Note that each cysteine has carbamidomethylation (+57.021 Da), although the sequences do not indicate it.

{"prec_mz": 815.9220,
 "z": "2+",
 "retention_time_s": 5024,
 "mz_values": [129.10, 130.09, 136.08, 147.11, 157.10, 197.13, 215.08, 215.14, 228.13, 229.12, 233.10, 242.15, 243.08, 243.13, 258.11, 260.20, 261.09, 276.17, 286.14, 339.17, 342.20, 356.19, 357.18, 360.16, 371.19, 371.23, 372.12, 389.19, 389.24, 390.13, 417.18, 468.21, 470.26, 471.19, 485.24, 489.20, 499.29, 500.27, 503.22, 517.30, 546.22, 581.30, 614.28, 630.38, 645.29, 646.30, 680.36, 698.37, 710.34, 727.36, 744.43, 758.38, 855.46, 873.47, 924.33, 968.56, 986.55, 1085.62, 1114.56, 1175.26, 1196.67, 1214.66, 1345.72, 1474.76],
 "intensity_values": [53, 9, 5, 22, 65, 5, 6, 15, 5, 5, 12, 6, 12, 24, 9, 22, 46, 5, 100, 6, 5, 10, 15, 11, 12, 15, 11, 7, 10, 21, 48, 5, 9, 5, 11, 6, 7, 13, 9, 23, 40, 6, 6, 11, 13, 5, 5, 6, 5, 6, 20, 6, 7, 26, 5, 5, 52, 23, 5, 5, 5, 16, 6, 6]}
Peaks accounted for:
147.11,y1
260.20,y2
389.24,y3
517.30,y4
630.38,y5
744.43,y6
873.47,y7
986.55,y8
1085.62,y9
1214.66,y10
1345.72,y11
1474.76,y12
157.10,b1
286.14,b2
417.18,b3
546.22,b4
645.29,b5
758.38,b6
1114.56,b9
130.09,y1-NH3
371.23,y3-H2O
499.29,y4-H2O
500.27,y4-NH3
855.46,y7-H2O
129.10,a1
389.19,a3
215.14,int(LE-CO)
228.13,int(NL)
229.12,int(EV)
233.10,int(EM-CO)
242.15,int(LQ)
243.08,int(EM-H2O)
243.13,int(LE)
258.11,int(QE)
261.09,int(EM)
339.17,int(LEN-H2O)
342.20,int(EVL)
356.19,int(NLQ)
357.18,int(LEN)
360.16,int(MEV)
371.19,int(LQE)
372.12,int(EME-H2O)
390.13,int(EME)
470.26,int(LENL)
485.24,int(ENLQ)
489.20,int(EMEV)
Candidate: (+43.01)-LEMEVLENLQELK
ID confidence: firm, 99%
Elemental formula: C70H119N17O25S
Monoisotopic mass: 1629.8284 Da
Share of listed intensity explained: 90%
Bonds covered: 12 of 12
From protein: Splicing factor YJU2 (YJU2, Q9BW85)
Protein positions: 146-158
Protein's organism: Homo sapiens
Residues whose order the peaks leave open: none

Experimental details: The sample material stems from Homo sapiens. Sample conditions: clinical group: histologically normal; time: adult; material: monocytes; extract: basic reversed-phase peptide fractionation; method: basic reversed-phase fractionation, LTQ Orbitrap Elite; fraction: 10. Proteolysis was carried out with trypsin. MS2 fragmentation method: HCD.